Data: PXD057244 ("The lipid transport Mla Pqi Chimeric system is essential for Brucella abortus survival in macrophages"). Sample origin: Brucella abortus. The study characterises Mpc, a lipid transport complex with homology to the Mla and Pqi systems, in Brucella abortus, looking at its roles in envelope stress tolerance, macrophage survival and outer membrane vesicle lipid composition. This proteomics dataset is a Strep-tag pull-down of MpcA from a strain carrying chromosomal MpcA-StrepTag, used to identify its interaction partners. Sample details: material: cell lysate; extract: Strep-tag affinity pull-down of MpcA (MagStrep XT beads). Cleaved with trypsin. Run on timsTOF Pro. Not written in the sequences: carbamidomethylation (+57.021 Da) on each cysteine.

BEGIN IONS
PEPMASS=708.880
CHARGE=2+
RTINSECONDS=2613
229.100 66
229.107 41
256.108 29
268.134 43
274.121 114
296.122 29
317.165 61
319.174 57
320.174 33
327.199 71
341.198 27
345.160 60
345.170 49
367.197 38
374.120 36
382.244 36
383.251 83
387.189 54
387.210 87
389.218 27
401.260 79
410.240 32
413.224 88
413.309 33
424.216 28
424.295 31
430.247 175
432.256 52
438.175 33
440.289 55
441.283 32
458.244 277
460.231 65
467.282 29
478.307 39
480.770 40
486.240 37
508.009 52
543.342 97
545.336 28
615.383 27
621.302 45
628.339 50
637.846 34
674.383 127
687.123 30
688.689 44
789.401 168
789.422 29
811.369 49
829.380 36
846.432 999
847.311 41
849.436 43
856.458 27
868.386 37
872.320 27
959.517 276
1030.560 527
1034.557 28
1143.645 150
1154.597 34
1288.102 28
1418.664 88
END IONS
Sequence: AAMLAIGDELLSGR
Certainty: 99%
Bond coverage: 10 of 13; Protein match: CinA-related protein (BruAb1_1053, Q57D83); Location: 11-24; Organism: Brucella abortus; Precursor neutral mass: 1415.745 Da
Annotated peaks:
m/z 319.17: y3 +SGR
m/z 432.26: y4 +L
m/z 545.34: y5 +L
m/z 674.38: y6 +E
m/z 789.40: y7 +D
m/z 846.43: y8 +G
m/z 959.52: y9 +I
m/z 1030.56: y10 +A
m/z 1143.65: y11 +L
m/z 637.85: y12²⁺ +M
m/z 274.12: b3 +AAM
m/z 387.21: b4 +L
m/z 458.24: b5 +A
m/z 628.34: b7 +IG
m/z 256.11: b3-H2O
m/z 430.25: a5